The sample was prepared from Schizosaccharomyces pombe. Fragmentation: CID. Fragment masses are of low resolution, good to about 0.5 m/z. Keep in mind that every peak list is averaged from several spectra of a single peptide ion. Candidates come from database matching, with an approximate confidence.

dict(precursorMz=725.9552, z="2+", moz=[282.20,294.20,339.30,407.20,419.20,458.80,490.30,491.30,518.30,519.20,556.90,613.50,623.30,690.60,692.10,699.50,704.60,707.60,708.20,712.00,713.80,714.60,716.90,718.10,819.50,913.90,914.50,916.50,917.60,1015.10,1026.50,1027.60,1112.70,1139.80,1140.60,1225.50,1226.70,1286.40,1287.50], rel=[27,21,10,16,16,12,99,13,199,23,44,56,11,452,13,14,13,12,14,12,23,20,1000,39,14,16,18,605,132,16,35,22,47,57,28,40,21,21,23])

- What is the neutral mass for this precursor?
  Taking the proton mass 1.00728 off the m/z and then multiplying by 2 gives 1449.896 Da.

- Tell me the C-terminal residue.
  Lysine [K].

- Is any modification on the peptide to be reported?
  None to report.

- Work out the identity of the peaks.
  y(2) +FK at 294.20, y(3) +I at 407.20, y(8) at 916.50, y(10) +PV at 1112.70, y(10)^2+ at 556.90, y(11)^2+ +L at 613.50, b(5)-17 at 518.30, b(10)-18 at 1026.50, b(11)-18 at 1139.80, precursor-18^2+ at 716.90, b(5)-17 13C at 519.20, y(8) 13C at 917.60

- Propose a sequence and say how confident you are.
  QPLPVPVSLLIFK
Probability correct: 99%

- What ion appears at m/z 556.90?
  The peak at m/z 556.90 belongs to y(10)^2+, i.e. the last 10 residues (PVPVSLLIFK), charge 2+.

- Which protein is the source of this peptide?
  Enoyl-[acyl-carrier-protein] reductase, mitochondrial (etr1, Q10488), residues 285 to 297.

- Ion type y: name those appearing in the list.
  y2, y3, y8, y10 and y11.